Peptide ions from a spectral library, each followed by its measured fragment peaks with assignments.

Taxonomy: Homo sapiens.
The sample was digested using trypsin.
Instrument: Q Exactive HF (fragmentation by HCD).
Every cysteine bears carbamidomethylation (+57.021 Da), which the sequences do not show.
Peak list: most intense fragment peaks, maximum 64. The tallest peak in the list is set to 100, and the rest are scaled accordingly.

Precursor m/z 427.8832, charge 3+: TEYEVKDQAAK
101.072  18 [Imm-Q]
102.055  24 [Imm-E]
110.072  32
112.087  8
120.081  17
129.103  100 [y1-H2O]
130.087  29 [y1-NH3]
136.076  39 [Imm-Y]
140.070  8
143.118  8
147.113  44 [y1]
155.082  7
157.097  6
158.093  6
167.082  6
168.065  8
173.092  10
173.129  9
175.119  37
183.113  9
185.092  15
197.129  6
201.123  9 [y2-NH3]
203.103  35 [a2]
204.134  12
205.470  6
213.088  6 [b2-H2O]
218.151  7 [y2]
226.120  6
228.136  7
231.098  15 [b2]
244.168  6
247.109  6
265.119  19
293.113  16
299.671  7
305.184  7
312.179  6
315.205  10
392.215  14
405.697  13
419.183  8
419.240  16
435.739  11 [y8-H2O^2+]
491.285  6
496.292  6
508.283  6
511.598  9
514.269  6
526.276  18 [y9^2+]
532.272  13 [y5]
532.929  10
569.339  10
576.809  9
596.279  6
598.331  15
660.367  17 [y6]
669.372  6
683.382  6
701.384  9
755.357  12
759.436  17 [y7]
816.402  9
888.487  6 [y8]
ID confidence: very high, 99%